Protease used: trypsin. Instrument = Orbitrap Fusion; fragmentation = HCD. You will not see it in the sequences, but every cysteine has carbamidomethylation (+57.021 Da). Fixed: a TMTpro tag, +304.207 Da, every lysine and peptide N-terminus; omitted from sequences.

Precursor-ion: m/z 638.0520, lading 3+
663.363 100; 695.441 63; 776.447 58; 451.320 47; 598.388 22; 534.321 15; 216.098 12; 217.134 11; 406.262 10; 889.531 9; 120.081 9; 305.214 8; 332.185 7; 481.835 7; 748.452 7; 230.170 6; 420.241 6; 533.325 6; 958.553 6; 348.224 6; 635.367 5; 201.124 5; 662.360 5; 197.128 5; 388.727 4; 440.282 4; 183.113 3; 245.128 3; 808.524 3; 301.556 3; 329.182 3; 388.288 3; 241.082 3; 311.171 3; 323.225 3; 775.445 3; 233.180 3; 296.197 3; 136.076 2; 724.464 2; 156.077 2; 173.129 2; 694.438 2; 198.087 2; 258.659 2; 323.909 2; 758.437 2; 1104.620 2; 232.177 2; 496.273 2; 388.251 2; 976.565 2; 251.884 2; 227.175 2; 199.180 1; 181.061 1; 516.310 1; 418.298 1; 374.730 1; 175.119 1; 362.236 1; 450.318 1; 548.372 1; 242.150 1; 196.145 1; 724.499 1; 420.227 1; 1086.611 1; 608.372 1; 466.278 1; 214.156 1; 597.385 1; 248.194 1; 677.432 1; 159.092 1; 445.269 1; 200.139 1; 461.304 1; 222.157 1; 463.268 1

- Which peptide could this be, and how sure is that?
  {"TQEILSQLPFK": 0.99}

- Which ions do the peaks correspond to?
  120.081: imm(F); 173.129: internal LS-CO; 183.113: internal LS-H2O; 198.087: internal SQ-H2O; 199.180: internal IL-CO; 201.124: internal LS; 214.156: internal QL-CO; 216.098: internal SQ; 217.134: internal PF-CO; 227.175: internal IL; 242.150: internal QL; 245.128: internal PF; 305.214: tag ion; 311.171: internal LSQ-H2O; 329.182: internal LSQ; 348.224: y3²⁺; 406.262: b1; 451.320: y1; 516.310: b2-H2O; 534.321: b2; 598.388: y2; 635.367: a3; 663.363: b3; 677.432: y3-H2O; 695.441: y3; 748.452: a4; 758.437: b4-H2O; 776.447: b4; 808.524: y4; 889.531: b5; 958.553: b6-H2O; 976.565: b6; 1086.611: b7-H2O; 1104.620: b7

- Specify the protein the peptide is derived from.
  Glutaredoxin-1 (Glrx, Q9ESH6), residues 29 to 39; the same sequence is also encoded elsewhere (other genes: 1).